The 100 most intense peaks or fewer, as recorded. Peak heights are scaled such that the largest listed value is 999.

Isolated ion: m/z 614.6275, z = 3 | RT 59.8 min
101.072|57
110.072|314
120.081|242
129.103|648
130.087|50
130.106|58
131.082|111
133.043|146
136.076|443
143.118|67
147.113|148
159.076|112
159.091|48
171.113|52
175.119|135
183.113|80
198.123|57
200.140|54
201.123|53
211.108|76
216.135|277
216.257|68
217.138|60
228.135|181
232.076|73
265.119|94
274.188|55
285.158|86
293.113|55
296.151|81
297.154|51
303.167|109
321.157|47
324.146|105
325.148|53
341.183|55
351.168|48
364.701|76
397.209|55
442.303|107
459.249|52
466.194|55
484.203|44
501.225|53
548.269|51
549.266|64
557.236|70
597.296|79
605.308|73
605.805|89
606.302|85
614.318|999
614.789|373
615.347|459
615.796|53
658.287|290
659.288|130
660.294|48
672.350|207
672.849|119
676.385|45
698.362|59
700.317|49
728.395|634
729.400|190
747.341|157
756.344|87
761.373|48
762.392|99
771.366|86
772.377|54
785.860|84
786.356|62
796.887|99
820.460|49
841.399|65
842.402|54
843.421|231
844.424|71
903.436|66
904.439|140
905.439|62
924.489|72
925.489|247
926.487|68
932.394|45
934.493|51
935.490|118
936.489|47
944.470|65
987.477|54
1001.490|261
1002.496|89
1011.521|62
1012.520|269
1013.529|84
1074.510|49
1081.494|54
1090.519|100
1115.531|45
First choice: SALPDHFSPENVNDTAK
How sure: good, 90%
Modifications: none | Monoisotopic mass: 1840.8592 Da | Matched intensity: 18% | Cleavages seen: 7 of 16 | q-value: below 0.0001 | Source protein: VPS35 endosomal protein-sorting factor-like (Vps35l, Q8BWQ6) | Observed mass: 1840.861 Da | Order taken from the database: S1-A2, P4-F7, P9-E10, N11-V12, N13-A16
Peak assignments:
imm. H	110.072
imm. F	120.081
y1-H2O	129.103
y1-NH3	130.087
y1-H2O+i	130.106
a2	131.082
y1	147.113
b2	159.076
y2-H2O	200.140
y2-NH3	201.123
y5	548.269
y7	761.373
y14²⁺	785.860
y14²⁺+i	786.356
y9	987.477
y10	1074.510
b10	1081.494
Further peaks fit a co-eluting peptide: LNGTDPEDVIR, charge 2, m/z 614.81; its peaks: y1 175.119, b2 228.135, b3 285.158, y6 728.395, y7 843.421, y8 944.470, y9 1001.490, y10 1115.531

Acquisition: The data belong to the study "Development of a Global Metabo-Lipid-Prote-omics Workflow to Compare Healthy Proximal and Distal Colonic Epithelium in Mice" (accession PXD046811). Species of origin: Mus musculus. Sample details: genotype: wild type; health: healthy. Digestion: trypsin. Acquisition details: instrument Q Exactive HF-X, fragmentation HCD.